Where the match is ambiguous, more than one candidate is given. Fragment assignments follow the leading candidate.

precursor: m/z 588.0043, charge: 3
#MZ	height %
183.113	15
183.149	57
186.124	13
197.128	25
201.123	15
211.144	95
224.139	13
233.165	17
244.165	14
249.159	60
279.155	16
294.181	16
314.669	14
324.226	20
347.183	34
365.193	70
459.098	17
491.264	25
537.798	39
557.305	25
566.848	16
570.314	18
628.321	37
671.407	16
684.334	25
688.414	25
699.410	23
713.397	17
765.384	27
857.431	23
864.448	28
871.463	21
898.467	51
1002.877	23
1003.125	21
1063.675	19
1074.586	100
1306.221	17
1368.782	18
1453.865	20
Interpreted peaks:
- y2-18, 186.124
- y6^2+, 314.669
- int. PLI, 324.226
- b3-18, 347.183
- b3, 365.193
- y5, 491.264
- y10^2+, 537.798
- y6, 628.321
- b6, 688.414
- y13^2+, 699.410
- y7, 765.384
- y8, 864.448
- y10, 1074.586
Peptide candidates:
- LNHPLIPLVHHGMVGK	strong, 90%
Mods: none; Theoretical neutral mass: 1760.9872 Da; Matched intensity: 40%; Bond coverage: 6 of 15; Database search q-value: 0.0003; From protein: Bacteriochlorophyll a protein (fmoA, Q46393)

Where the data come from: The sample was sourced from Chlorobaculum tepidum TLS. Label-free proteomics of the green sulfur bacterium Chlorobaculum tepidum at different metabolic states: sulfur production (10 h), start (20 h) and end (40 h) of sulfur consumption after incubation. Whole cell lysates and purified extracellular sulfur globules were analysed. The sample: material: whole cell lysate; time: 40 hours post incubation. Protease for the digest: trypsin. Fragmentation method: HCD.